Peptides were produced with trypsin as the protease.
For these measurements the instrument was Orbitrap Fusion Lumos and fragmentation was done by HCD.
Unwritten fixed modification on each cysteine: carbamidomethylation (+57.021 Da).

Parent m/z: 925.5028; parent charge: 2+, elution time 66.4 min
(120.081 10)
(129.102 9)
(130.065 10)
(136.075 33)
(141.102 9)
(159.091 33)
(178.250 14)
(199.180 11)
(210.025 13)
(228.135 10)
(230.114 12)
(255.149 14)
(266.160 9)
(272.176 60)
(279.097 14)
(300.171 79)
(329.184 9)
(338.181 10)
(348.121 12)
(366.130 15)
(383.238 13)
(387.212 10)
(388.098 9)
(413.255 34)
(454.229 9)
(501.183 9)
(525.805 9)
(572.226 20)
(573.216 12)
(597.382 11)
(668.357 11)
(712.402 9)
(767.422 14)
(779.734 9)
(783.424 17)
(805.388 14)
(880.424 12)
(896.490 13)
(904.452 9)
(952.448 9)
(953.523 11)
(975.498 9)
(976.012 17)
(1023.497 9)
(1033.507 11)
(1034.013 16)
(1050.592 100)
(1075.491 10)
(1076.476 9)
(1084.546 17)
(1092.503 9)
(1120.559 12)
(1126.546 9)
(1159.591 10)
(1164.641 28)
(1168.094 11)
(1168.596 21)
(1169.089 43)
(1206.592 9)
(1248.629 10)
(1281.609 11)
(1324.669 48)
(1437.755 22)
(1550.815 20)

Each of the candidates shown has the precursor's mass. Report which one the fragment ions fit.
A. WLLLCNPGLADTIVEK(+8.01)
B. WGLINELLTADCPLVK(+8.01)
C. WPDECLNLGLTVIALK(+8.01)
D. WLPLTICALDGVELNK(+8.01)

Answer: A
b and y ions that find a matching peak: 11 for A, 0 for B, 0 for C and 3 for D.

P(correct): 99%
Assigned peaks: 383.238 y3+, 712.402 y6+, 783.424 y7+, 1050.592 y10+, 525.805 y10++, 1164.641 y11+, 1324.669 y12+, 1437.755 y13+, 1550.815 y14+, 300.171 b2+, 413.255 b3+, 266.160 y2-H2O+, 767.422 y14-NH3++, 668.357 b5-H2O+, 880.424 b7-NH3+, 272.176 a2+, 454.229 internal PGLAD, 159.091 immonium W